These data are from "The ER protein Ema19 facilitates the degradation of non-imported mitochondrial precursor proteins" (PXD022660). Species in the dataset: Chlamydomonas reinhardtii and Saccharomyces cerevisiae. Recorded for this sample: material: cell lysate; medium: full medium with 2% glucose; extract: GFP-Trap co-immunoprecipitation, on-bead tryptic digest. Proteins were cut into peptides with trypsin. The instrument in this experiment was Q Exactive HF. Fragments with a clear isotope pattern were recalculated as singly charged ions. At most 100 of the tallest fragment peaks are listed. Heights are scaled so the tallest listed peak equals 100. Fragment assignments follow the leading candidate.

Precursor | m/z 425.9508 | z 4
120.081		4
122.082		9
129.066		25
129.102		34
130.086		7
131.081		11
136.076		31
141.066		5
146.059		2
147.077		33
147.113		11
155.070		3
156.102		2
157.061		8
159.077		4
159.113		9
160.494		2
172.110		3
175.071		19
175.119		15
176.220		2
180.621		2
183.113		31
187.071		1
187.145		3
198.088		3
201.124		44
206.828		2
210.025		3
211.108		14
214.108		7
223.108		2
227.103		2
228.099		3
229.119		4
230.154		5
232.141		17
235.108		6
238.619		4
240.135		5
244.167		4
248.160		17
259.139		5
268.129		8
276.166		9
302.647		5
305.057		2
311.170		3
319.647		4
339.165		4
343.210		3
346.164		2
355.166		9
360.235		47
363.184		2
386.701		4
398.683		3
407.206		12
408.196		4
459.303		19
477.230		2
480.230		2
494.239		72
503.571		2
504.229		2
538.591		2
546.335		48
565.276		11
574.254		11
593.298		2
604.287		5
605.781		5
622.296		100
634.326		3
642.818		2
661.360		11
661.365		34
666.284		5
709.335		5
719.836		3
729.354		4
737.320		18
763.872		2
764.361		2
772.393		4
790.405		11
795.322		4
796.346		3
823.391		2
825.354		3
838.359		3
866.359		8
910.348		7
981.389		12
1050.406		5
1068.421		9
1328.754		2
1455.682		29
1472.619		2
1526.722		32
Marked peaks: 147.077 (a2); 1526.722 (y16); 175.071 (b2); 232.141 (y2); 175.119 (y1); 157.061 (b2-H2O); 319.647 (y6 2+); 538.591 (y17 3+); 823.391 (y8); 763.872 (y16 2+); 363.184 (y3)
Proposed peptide: SSKATGGMSAKGGMSMGR
Match probability: 85%
Other candidates: -
PTMs: none
Explained intensity: 13%
Backbone bonds with an ion: 7 of 17
Protein match: Uncharacterized protein (CHLRE_07g331650v5, A0A2K3DJZ9)
Taxon: Chlamydomonas reinhardtii
Order not shown by the fragments: K3-A10, K11-G12, G13-S15